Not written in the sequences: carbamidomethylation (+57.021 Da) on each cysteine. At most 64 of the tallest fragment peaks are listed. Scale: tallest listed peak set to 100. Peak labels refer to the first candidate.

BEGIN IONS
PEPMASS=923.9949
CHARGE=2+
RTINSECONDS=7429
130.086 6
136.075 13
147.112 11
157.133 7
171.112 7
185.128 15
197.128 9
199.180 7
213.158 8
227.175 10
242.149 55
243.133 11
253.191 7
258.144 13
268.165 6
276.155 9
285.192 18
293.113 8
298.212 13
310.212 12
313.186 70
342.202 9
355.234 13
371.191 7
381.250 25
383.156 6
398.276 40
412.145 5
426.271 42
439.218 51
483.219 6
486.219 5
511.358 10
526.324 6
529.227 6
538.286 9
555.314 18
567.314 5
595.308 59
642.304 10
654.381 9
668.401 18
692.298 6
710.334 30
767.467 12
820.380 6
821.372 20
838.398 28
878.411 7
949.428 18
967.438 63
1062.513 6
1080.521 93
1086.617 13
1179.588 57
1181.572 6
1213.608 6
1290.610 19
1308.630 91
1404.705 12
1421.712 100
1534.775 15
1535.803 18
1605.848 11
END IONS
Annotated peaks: 130.086 y(1)-NH3, 136.075 immonium Y, 147.112 y(1), 157.133 int IA-CO, 171.112 int GI, 185.128 int IA, 199.180 int LL-CO, 213.158 int VL, 227.175 int LL, 242.149 b(3), 243.133 int LE, 258.144 y(2)-H2O, 276.155 y(2), 285.192 a(4), 293.113 int YE, 298.212 int IAL, 313.186 b(4), 342.202 int LEV, 355.234 int GIAL, 371.191 int LEQ, 398.276 a(5), 426.271 b(5), 439.218 y(3), 486.219 int LEQD, 538.286 y(4), 595.308 y(5), 668.401 b(7), 710.334 y(6), 767.467 b(8), 820.380 y(7)-H2O, 821.372 y(7)-NH3, 838.398 y(7), 949.428 y(8)-H2O, 967.438 y(8), 1062.513 y(9)-H2O, 1080.521 y(9), 1179.588 y(10), 1290.610 y(11)-H2O, 1308.630 y(11), 1421.712 y(12), 1605.848 y(14)
Match: AGIALLEVLEQDGVYEK, probability 99%
Molecular formula: C83H135N19O28
Calculated monoisotopic mass: 1845.9724 Da
Error: +1.5 ppm
Intensity explained: 83%
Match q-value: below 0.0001
Source protein: Glutamate-1-semialdehyde 2,1-aminomutase 2 (hemL2, Q99T15)
Position in protein: 310-326

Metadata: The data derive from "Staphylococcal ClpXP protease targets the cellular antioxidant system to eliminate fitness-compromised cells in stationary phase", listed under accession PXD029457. The origin of the sample is Staphylococcus aureus. The protease used was trypsin. Spectra were acquired on Orbitrap Fusion Lumos.